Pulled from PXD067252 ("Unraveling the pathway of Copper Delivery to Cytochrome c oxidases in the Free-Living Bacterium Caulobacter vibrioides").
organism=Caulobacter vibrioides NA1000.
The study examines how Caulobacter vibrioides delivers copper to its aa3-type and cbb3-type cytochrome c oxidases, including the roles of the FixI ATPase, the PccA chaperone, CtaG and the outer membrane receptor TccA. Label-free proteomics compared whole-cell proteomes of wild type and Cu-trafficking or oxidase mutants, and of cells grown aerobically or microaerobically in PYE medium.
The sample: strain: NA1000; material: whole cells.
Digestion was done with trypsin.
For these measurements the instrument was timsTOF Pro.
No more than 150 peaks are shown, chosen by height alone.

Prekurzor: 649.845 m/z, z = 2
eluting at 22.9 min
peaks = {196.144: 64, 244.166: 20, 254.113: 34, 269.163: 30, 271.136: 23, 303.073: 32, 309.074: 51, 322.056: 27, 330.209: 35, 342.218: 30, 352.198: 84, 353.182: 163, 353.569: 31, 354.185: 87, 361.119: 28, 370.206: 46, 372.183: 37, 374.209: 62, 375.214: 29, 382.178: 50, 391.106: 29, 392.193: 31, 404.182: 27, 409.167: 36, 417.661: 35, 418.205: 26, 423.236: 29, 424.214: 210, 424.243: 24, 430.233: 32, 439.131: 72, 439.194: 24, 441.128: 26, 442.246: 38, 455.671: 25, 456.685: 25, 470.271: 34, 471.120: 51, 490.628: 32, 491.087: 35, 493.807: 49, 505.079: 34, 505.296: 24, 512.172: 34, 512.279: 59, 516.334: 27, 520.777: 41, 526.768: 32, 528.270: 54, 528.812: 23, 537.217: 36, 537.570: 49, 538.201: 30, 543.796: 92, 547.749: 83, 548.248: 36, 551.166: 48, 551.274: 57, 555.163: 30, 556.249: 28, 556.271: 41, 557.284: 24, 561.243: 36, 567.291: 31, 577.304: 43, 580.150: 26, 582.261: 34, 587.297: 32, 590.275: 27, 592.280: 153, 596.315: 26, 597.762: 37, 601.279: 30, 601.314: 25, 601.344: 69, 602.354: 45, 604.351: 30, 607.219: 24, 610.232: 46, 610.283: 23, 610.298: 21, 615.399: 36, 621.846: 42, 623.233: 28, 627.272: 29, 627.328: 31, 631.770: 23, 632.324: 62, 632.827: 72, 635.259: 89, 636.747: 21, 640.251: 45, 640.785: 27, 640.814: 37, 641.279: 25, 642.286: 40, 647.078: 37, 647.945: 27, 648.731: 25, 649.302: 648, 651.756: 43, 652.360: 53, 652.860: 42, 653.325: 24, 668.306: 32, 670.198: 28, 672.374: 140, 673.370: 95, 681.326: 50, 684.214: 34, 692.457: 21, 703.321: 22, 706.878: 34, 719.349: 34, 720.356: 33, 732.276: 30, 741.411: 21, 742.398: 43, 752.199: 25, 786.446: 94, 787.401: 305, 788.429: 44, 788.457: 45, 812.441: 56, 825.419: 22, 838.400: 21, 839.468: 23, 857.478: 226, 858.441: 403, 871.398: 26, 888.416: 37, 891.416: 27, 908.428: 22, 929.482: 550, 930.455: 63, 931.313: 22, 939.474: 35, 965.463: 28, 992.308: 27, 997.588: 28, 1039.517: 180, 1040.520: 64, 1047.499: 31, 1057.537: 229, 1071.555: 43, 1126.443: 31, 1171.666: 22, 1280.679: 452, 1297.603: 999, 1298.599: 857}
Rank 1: QLQAAN(deam)ANIGAAR, high
Modifications: deamidation on N6
Cleavages seen: 7 of 12
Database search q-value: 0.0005
Protein: Outer membrane efflux protein (CCNA_00849, A0A0H3C7Y7)
Position in protein: 295-307
Precursor neutral mass: 1297.675 Da
Residues the ladder does not order: Q1-L2, N8-I9, G10-R13
Ions assigned:
374.21 → y4
601.34 → y6 +NI
672.37 → y7 +A
787.40 → y8 +N(deam)
858.44 → y9 +A
929.48 → y10 +A
1057.54 → y11 +Q
370.21 → b3 +QLQ
512.28 → b5 +AA
470.27 → y5-NH3
577.30 → y12-NH3++
352.20 → b3-H2O
353.18 → b3-NH3
423.24 → b4-H2O
424.21 → b4-NH3
610.28 → b6-NH3
681.33 → b7-NH3
908.43 → b9-NH3
965.46 → b10-NH3
342.22 → a3
271.14 → int(QAA)
354.19 → b3-NH3 isotope
375.21 → y4 isotope